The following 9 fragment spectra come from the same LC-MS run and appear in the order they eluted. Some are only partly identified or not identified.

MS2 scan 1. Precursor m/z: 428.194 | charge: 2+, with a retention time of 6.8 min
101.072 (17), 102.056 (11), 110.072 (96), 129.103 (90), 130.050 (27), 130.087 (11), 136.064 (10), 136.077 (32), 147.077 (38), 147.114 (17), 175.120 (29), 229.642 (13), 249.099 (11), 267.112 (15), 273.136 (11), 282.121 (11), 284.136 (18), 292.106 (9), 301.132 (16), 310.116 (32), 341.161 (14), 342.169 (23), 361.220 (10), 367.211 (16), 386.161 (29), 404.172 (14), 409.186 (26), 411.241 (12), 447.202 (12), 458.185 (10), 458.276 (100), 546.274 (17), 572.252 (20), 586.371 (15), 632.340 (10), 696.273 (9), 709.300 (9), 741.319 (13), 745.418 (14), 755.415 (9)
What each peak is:
mz,ion
147.077,y1 +Q
284.136,y2 +H
447.202,y3 +Y
546.274,y4 +V
342.169,y5^2 +H
310.116,b3 +DGH
409.186,b4 +V
572.252,b5 +Y
709.300,b6 +H
130.050,y1-NH3
267.112,y2-NH3
292.106,b3-H2O
282.121,a3
273.136,internal YH-CO
301.132,internal YH
101.072,imm Q
110.072,imm H
136.077,imm Y
Potential peptides: {"DGHVYHQ": 0.98}
Modified residues: none
Explained intensity: 48%
Cleavage: one end was not made by the enzyme

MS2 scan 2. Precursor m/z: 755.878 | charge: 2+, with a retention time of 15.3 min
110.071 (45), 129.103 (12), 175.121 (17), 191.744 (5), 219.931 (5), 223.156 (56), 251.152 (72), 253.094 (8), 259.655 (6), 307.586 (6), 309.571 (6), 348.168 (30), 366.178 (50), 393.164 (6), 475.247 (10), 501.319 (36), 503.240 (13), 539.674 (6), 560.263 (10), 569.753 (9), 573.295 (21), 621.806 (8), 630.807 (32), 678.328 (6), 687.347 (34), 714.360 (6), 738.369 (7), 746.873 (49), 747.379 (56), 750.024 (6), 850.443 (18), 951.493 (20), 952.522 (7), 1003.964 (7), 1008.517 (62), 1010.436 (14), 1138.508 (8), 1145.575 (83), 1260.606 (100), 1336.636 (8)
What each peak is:
mz,ion
175.121,y1 +R
501.319,y4 +QVV
850.443,y7 +SFD
951.493,y8 +T
1008.517,y9 +G
1145.575,y10 +H
573.295,y10^2
1260.606,y11 +D
630.807,y11^2
687.347,y12^2 +L
251.152,b2 +HL
366.178,b3 +D
503.240,b4 +H
560.263,b5 +G
1010.436,b9
1138.508,b10 +Q
569.753,b10^2
1336.636,b12 +VV
621.806,y11-H2O^2
348.168,b3-H2O
223.156,a2
475.247,a4
746.873,precursor-H2O^2
253.094,internal DH
110.071,imm H
747.379,precursor-H2O^2 M+1
Potential peptides: {"HLDHGTSFDQVVR": 0.99}
Modified residues: none
Explained intensity: 91%
Cleavage: one end was not made by the enzyme

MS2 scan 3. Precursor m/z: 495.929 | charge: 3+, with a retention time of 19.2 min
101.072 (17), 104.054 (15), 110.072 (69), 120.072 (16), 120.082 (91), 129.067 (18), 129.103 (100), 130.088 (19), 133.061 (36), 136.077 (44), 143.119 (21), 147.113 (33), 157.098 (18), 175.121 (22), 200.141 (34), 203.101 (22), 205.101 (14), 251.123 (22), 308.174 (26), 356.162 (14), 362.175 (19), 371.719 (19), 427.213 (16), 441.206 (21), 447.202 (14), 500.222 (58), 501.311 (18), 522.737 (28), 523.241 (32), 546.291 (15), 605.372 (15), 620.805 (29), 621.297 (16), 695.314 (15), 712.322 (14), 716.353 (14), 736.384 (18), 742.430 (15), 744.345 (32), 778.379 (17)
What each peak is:
mz,ion
147.113,y1 +K
605.372,y5
742.430,y6 +H
371.719,y6^2
136.077,b2^2 +NR
500.222,b4 +DN
744.345,b6 +PF
441.206,b7^2 +H
522.737,b8^2 +Y
620.805,b10^2 +PV
129.103,y1-H2O
130.088,y1-NH3
716.353,a6
110.072,imm H
120.082,imm F
523.241,b8^2 M+1
Potential peptides: {"NRDNPFHYPVVK": 0.99}
Modified residues: none
Explained intensity: 57%
Cleavage: one end was not made by the enzyme

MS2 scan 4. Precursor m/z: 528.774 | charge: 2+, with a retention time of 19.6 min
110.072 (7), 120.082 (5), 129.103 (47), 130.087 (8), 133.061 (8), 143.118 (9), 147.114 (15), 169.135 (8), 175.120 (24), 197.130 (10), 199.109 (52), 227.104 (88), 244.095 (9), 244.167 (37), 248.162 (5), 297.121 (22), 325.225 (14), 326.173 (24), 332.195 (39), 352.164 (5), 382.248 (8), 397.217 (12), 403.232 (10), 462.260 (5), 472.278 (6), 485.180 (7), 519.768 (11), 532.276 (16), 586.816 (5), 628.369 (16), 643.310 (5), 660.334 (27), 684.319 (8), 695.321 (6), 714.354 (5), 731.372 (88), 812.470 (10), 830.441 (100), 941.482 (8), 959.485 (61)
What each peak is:
mz,ion
175.120,y1 +R
403.232,y3 +LD
532.276,y4 +E
660.334,y5 +Q
731.372,y6 +A
830.441,y7 +V
959.485,y8 +E
227.104,b2 +PE
326.173,b3 +V
643.310,y5-NH3
941.482,y8-H2O
199.109,a2
519.768,precursor-H2O^2
Potential peptides: {"PEVAQELDR": 0.99}
Modified residues: none
Explained intensity: 60%
Cleavage: one end was not made by the enzyme

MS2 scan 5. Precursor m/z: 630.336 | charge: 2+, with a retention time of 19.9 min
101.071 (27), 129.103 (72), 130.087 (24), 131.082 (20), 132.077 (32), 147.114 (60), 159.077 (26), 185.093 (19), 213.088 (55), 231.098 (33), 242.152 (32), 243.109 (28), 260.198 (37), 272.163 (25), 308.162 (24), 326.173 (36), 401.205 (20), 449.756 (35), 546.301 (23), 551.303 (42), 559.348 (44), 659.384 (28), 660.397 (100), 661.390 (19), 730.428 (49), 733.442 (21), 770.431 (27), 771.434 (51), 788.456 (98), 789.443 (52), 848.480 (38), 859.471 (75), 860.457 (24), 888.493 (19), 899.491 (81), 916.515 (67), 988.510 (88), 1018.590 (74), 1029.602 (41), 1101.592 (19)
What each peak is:
mz,ion
147.114,y1 +K
546.301,y5
659.384,y6 +L
730.428,y7 +A
859.471,y8 +E
988.510,y9 +E
1101.592,y10 +I
551.303,y10^2
159.077,b2 +SA
272.163,b3 +I
401.205,b4 +E
129.103,y1-H2O
130.087,y1-NH3
131.082,a2
Potential peptides: {"SAIEEALARGDK": 0.99}
Modified residues: none
Explained intensity: 34%
Cleavage: one end was not made by the enzyme

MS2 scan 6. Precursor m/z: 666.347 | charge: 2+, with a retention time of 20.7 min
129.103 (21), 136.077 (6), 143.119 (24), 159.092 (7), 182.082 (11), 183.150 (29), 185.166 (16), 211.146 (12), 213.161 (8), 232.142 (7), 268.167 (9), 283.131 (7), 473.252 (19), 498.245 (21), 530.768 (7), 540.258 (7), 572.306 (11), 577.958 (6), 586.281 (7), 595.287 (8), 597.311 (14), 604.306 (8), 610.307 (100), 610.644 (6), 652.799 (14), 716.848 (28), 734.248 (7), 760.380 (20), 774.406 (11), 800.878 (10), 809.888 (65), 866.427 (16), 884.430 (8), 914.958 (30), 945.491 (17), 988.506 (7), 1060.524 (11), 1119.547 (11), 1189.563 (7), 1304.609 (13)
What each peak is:
mz,ion
572.306,y5
774.406,y7 +TT
988.506,y9 +DV
1119.547,y10 +M
213.161,b2 +VI
760.380,b7
129.103,y1-H2O
185.166,a2
Potential peptides: {"VIMDVTTPEQAK": 0.60}

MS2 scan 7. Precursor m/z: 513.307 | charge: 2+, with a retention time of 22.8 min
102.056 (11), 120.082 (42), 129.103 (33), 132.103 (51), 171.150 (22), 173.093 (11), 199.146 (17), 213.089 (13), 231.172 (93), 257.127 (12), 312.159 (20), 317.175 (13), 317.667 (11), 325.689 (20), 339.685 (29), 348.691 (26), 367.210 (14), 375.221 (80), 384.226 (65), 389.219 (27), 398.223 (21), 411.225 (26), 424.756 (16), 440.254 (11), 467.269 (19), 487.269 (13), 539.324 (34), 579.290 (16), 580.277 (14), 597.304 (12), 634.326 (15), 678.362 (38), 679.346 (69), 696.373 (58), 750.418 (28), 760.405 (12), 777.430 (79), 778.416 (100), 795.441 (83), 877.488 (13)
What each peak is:
mz,ion
132.103,y1 +L
231.172,y2 +V
257.127,b2 +QQ
597.304,b5 +KPD
696.373,b6 +V
348.691,b6^2
795.441,b7 +V
398.223,b7^2
367.210,b3-H2O
579.290,b5-H2O
580.277,b5-NH3
678.362,b6-H2O
679.346,b6-NH3
339.685,b6-H2O^2
777.430,b7-H2O
778.416,b7-NH3
389.219,b7-H2O^2
877.488,b8-NH3
171.150,internal VV-CO
199.146,internal VV
213.089,internal PD
312.159,internal PDV
411.225,internal PDVV
440.254,internal KPDV
Potential peptides: {"QQKPDVVVL": 0.99}
Modified residues: none
Explained intensity: 67%
Cleavage: one end was not made by the enzyme

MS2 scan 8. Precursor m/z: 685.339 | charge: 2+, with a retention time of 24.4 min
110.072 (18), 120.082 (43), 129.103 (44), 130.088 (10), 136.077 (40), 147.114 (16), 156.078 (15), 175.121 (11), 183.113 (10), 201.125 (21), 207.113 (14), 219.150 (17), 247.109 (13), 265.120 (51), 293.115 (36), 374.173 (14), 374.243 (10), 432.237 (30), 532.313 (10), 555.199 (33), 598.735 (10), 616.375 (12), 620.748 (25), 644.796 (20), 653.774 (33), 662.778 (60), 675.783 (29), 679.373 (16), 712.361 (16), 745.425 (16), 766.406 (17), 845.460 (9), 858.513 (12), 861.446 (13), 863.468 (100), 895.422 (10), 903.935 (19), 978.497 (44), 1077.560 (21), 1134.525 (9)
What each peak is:
mz,ion
147.114,y1 +K
374.243,y4 +GAV
532.313,y6 +GT
679.373,y7 +F
766.406,y8 +S
863.468,y9 +P
432.237,y9^2
978.497,y10 +D
1077.560,y11 +V
293.115,b2 +EY
129.103,y1-H2O
130.088,y1-NH3
845.460,y9-H2O
374.173,b3-H2O
265.120,a2
120.082,imm F
136.077,imm Y
Potential peptides: {"EYVDPSFGTGAVK": 0.99}
Modified residues: none
Explained intensity: 54%
Cleavage: one end was not made by the enzyme

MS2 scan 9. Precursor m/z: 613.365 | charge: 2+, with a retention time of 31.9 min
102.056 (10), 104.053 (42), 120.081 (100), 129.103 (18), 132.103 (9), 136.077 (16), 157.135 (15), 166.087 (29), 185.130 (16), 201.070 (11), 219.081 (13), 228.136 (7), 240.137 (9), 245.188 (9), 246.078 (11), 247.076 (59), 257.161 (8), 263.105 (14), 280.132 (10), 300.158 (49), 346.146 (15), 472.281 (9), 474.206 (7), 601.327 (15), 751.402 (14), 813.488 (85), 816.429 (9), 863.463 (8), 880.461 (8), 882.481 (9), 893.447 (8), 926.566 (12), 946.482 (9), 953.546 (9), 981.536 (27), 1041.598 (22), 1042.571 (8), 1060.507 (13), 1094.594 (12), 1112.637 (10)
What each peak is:
mz,ion
132.103,y1 +L
245.188,y2 +L
813.488,y7
926.566,y8 +L
1041.598,y9 +D
1112.637,y10 +A
185.130,b2 +LA
300.158,b3 +D
882.481,b8
981.536,b9 +V
157.135,a2
953.546,a9
102.056,imm E
Potential peptides: {"LADLPSREVLL": 0.99}
Modified residues: none
Explained intensity: 37%
Cleavage: one end was not made by the enzyme

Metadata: Species of origin: Desulfofundulus sp. TPOSR. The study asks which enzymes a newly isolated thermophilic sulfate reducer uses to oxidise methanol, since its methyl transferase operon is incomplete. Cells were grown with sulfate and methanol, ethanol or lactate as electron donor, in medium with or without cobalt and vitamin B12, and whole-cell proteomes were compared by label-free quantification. Cell pellets sonicated in Tris-HCl, reduced (DTT), denatured (urea), alkylated (acrylamide), protein aggregation capture on magnetic beads, trypsin digestion, C8 cleanup; nanoLC C18 50 min gradient, Orbitrap Exploris 480 MS/MS, label-free quantification. Recorded for this sample: strain: TPOSR (DSM 110707); genome: GCF_011393055.1; material: cells; treatment: methanol (20 mM) as electron donor; time: mid-exponential phase. The protease here was trypsin. For these measurements the instrument was Orbitrap Exploris 480 and fragmentation was done by HCD.